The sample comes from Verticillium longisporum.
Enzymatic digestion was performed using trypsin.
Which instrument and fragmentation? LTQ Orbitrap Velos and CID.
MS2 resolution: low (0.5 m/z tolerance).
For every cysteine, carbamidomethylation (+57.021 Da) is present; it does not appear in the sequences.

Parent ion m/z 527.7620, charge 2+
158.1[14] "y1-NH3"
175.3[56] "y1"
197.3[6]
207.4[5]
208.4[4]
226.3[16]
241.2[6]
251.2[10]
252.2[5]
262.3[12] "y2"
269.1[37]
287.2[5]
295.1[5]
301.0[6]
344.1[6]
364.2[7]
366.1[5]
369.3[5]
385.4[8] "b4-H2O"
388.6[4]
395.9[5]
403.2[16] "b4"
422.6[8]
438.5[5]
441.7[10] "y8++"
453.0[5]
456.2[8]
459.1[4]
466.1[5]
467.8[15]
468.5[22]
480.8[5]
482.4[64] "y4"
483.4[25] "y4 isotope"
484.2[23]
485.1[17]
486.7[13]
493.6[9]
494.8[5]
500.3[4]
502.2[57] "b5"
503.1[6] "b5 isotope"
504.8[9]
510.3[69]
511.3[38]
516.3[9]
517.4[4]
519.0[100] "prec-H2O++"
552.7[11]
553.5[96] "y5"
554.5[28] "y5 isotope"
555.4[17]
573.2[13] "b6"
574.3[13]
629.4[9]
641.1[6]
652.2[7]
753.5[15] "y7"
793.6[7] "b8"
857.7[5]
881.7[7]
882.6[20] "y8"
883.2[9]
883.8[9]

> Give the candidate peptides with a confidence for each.
TAETVAGYSR [confident]

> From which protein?
Probable enoyl-CoA hydratase, mitochondrial (BN1723_004391, A0A0G4MV95), residues 288 to 297 (other genes whose proteins hold it: 3).

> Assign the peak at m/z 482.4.
For m/z 482.4, the assignment is y4: the last 4 residues (GYSR), charge 1+.

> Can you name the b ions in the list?
b4, b5, b6 and b8.